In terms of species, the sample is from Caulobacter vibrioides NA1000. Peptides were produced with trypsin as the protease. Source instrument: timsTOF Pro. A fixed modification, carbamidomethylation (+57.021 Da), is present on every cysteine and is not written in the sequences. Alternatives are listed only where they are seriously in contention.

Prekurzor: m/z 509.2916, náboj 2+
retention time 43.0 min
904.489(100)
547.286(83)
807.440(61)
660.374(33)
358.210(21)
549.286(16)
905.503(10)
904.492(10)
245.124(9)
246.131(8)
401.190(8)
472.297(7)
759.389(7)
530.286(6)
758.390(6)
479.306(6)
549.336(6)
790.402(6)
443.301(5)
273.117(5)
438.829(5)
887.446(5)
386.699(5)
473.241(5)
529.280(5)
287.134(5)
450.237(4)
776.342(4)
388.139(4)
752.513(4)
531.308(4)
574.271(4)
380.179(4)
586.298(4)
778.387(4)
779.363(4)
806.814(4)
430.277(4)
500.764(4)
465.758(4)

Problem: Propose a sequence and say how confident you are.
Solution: LPFIPMTAK
Confidence in the match: 0.99

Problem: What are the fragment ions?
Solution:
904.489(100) ?
547.286(83) y5
807.440(61) y7
660.374(33) y6
358.210(21) b3
549.286(16) ?
905.503(10) y8 iso1
904.492(10) y8
245.124(9) ?
246.131(8) ?
401.190(8) ?
472.297(7) ?
759.389(7) ?
530.286(6) ?
758.390(6) ?
479.306(6) ?
549.336(6) ?
790.402(6) y7-NH3
443.301(5) ?
273.117(5) ?
438.829(5) ?
887.446(5) ?
386.699(5) ?
473.241(5) ?
529.280(5) y5-H2O
287.134(5) ?
450.237(4) y4
776.342(4) ?
388.139(4) ?
752.513(4) ?
531.308(4) ?
574.271(4) ?
380.179(4) ?
586.298(4) ?
778.387(4) ?
779.363(4) ?
806.814(4) ?
430.277(4) ?
500.764(4) ?
465.758(4) ?

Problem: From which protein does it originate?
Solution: Phosphomethylpyrimidine synthase (thiC, B8GX84), residues 318 to 326.

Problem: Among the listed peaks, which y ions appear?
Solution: y4, y5, y6, y7 and y8.

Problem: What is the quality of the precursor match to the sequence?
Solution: With a calculated m/z of 509.2937, the error comes to -4.2 ppm.

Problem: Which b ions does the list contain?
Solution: b3.